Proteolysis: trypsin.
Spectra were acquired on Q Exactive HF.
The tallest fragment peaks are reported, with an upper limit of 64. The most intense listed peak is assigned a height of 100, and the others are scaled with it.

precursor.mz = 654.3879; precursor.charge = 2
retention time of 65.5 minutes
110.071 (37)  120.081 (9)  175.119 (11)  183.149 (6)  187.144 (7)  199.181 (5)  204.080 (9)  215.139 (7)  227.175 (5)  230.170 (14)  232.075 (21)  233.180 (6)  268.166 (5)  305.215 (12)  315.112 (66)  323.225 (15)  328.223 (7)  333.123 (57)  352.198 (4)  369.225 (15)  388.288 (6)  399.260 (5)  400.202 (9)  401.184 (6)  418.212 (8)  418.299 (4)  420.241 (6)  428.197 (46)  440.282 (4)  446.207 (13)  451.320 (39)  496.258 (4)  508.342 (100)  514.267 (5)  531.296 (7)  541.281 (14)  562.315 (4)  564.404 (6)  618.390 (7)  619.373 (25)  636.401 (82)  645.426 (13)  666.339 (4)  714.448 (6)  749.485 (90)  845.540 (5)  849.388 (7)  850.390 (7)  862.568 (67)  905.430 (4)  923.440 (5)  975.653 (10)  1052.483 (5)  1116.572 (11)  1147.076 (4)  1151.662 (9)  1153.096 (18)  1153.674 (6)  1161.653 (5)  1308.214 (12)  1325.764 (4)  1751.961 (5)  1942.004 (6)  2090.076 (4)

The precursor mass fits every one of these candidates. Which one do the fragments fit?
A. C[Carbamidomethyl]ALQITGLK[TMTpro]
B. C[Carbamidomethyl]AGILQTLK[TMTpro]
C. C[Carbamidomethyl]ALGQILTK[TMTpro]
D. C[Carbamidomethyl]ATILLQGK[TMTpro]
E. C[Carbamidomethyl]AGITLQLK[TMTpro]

D fits best. The counts of b and y ions that match are 3 for A, 3 for B, 2 for C, 9 for D and 3 for E.

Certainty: 0.99
Assignments:
508.342  y2
749.485  y4
636.401  y3
862.568  y5
315.112  b3-18
333.123  b3
428.197  b4-18
451.320  y1
619.373  y3-17
232.075  b2
541.281  b5-18
446.207  b4
305.215  tag ion
975.653  y6
204.080  a2
418.212  a4
215.139  TI internal
187.144  TI-28 internal
618.390  y3-18
328.223  TIL internal
227.175  IL internal
199.181  IL-28 internal
845.540  y5-17
399.260  ATIL internal